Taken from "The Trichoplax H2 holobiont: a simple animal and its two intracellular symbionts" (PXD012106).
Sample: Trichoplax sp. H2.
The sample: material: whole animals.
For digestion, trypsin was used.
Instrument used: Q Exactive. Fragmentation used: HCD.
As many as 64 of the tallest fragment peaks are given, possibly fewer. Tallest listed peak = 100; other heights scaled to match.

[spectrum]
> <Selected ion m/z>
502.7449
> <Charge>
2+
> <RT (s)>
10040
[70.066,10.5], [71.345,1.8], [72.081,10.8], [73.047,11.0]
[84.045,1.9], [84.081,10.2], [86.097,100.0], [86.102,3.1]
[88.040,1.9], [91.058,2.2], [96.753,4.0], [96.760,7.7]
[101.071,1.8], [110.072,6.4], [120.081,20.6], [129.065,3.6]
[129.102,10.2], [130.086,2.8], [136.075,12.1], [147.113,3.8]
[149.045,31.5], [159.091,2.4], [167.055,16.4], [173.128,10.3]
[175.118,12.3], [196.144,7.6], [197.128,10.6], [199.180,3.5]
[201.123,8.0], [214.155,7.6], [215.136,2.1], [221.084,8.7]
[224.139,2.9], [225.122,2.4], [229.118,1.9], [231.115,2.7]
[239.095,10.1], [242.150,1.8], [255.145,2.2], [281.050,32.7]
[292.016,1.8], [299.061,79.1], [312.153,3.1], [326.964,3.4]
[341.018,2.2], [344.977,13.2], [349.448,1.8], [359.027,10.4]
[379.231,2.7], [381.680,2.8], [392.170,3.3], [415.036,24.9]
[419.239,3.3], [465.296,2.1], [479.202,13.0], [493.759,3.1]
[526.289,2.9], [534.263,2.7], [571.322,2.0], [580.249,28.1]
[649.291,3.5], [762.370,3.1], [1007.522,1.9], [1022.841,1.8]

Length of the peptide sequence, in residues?
A total of 9 residues.

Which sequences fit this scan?
* (-17.03)-QISLTSC(+57.02)GR: secure, 99%

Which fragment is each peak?
84.045 a(1), 86.097 imm. L/I, 101.071 imm. Q, 175.118 y(1), 197.128 a(2), 225.122 b(2), 312.153 b(3), 381.680 y(7)-H2O++, 392.170 y(3), 479.202 y(4), 526.289 b(5), 580.249 y(5)

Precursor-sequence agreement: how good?
-0.4 ppm, based on a calculated m/z of 502.7451.

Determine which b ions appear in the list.
b2, b3 and b5.

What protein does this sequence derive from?
Expressed protein (TRIADDRAFT_63779, B3RSU9, Trichoplax adhaerens), residues 189 to 197 (shared; other genes: 1).

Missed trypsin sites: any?
None present.